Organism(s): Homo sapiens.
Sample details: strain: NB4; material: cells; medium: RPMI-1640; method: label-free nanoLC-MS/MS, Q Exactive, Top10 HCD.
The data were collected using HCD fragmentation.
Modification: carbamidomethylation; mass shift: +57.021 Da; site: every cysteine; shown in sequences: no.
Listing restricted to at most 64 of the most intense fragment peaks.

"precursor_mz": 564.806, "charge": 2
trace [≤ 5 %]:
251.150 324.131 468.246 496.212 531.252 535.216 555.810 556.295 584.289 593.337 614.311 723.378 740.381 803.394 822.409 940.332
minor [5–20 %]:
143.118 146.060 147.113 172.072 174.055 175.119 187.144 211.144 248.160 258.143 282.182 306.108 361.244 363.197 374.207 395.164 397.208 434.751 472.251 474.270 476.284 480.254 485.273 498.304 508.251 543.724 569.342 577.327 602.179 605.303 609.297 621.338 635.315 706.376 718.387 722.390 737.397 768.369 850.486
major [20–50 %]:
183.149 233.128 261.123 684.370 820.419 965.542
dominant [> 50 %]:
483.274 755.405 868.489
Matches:
1) YPLADAHLTK (almost certain, 99%)
Modified residues: none | Molecular formula: C52H81N13O15 | Monoisotopic mass: 1127.5975 Da | Share of listed intensity explained: 65% | Source protein: NHP2-like protein 1 (SNU13, P55769) | Position in protein: 11-20 | Organism: Homo sapiens
Peak identities: y1 = 147.11 | internal-PL-CO = 183.15 | internal-PL = 211.14 | a2 = 233.13 | y2 = 248.16 | internal-HL = 251.15 | b2 = 261.12 | internal-PLA = 282.18 | internal-DAH = 324.13 | y3 = 361.24 | b3 = 374.21 | internal-PLAD = 397.21 | y8^2 = 434.75 | internal-PLADA = 468.25 | y9-H2O^2 = 474.27 | y9^2 = 483.27 | y4 = 498.30 | p-NH3^2 = 556.30 | y5 = 569.34 | internal-PLADAH = 605.30 | y6 = 684.37 | y7-H2O = 737.40 | y7 = 755.41 | b7 = 768.37 | y8-H2O = 850.49 | y8 = 868.49 | y9 = 965.54